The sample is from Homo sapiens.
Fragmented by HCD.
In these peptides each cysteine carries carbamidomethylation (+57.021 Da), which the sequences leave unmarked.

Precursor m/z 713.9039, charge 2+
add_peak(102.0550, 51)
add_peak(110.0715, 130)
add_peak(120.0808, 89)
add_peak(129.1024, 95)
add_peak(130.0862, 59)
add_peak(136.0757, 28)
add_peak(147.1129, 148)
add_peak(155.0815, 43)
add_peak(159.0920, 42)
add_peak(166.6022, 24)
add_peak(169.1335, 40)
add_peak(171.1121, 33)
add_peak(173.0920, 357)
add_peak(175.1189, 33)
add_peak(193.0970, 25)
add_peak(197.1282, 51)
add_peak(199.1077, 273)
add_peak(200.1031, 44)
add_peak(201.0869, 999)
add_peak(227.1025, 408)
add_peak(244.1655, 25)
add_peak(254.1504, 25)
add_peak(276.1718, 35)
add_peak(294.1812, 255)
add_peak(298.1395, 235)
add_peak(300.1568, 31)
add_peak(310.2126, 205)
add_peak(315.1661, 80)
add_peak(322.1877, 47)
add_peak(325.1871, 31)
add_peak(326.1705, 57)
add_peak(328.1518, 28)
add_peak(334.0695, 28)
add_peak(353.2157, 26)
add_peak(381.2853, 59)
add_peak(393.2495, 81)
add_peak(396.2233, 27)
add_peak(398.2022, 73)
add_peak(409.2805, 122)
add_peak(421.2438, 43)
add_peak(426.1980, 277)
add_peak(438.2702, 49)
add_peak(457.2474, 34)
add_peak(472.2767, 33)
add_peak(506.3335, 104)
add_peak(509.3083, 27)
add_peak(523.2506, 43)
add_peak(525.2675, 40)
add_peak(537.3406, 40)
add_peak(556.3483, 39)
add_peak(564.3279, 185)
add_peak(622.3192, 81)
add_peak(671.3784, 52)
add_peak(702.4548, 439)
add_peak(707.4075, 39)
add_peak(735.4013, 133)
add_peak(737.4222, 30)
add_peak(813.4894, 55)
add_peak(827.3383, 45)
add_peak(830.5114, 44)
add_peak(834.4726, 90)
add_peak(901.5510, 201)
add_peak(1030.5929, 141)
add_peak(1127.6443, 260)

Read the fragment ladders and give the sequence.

The precursor ion (m/z 713.9039, charge 2+) has a neutral mass of 1425.793 Da.

The y series goes from the C-terminus, and its starting value is water plus a proton (19.018):
y1 147.1129: +128.0951 = K
y2 294.1812: +147.0683 = F
y3 393.2495: +99.0683 = V
y4 506.3335: +113.0840 = L/I
y6 702.4548: +196.1213 = a gap consistent with P + V
y7 830.5114: +128.0566 = Q
y8 901.5510: +71.0396 = A
y9 1030.5929: +129.0419 = a gap consistent with E
y10 1127.6443: +97.0514 = P
What is left from the last y ion to MH+: 299.16 = a gap consistent with L/I + W

b ladder (N-terminus first), start = proton (1.007):
b2 201.0869: +200.0796 = a gap consistent with A + E
b3 300.1568: +99.0699 = V

Combined: <200.0796>VP<129.0419>AQ<196.1213>LVFK. These steps give only the mass of each gap. Leu and Ile weigh the same, so both are written L.

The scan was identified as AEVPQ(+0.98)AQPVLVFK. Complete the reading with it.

200.0796 = AE (calculated 200.080)
129.0419 = Q(+0.98) (calculated 129.043)
196.1213 = PV (calculated 196.121)
Its calculated mass is 1425.787 Da, and the precursor gives 1425.793.

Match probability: 0.99
Explained peaks: 147.1129 [y1], 294.1812 [y2], 393.2495 [y3], 506.3335 [y4], 702.4548 [y6], 830.5114 [y7], 901.5510 [y8], 1030.5929 [y9], 1127.6443 [y10], 564.3279 [y10²⁺], 201.0869 [b2], 300.1568 [b3], 129.1024 [y1-H2O], 130.0862 [y1-NH3], 276.1718 [y2-H2O], 813.4894 [y7-NH3], 173.0920 [a2], 169.1335 [internal VP-CO], 197.1282 [internal VP], 199.1077 [internal PQ(+0.98)-CO], 200.1031 [internal AQ], 227.1025 [internal PQ(+0.98)], 298.1395 [internal PQ(+0.98)A], 310.2126 [internal PVL], 325.1871 [internal QPV], 326.1705 [internal EVP], 396.2233 [internal AQPV], 409.2805 [internal PVLV], 426.1980 [internal PQ(+0.98)AQ], 438.2702 [internal QPVL], 523.2506 [internal PQ(+0.98)AQP], 556.3483 [internal PVLVF], 622.3192 [internal PQ(+0.98)AQPV], 102.0550 [Imm-E], 120.0808 [Imm-F]